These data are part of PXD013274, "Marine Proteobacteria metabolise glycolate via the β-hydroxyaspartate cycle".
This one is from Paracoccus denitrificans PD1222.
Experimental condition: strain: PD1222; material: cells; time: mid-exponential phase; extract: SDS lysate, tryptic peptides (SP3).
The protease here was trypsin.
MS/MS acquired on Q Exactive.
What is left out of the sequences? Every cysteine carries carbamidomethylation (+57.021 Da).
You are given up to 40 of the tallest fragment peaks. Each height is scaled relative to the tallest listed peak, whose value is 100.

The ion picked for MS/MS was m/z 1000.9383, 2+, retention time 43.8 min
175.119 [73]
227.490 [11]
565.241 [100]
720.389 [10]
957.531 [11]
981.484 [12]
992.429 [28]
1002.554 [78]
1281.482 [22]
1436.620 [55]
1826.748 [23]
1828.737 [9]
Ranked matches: {"LTAFMRPEQCSDGMSDR": "low, 60%", "something else": "low, 40%"}
Marked peaks: 175.12 is y_1; 565.24 is y_5; 720.39 is b_6; 992.43 is p-NH3^2+; 1281.48 is y_11; 1436.62 is b_12; 1826.75 is b_16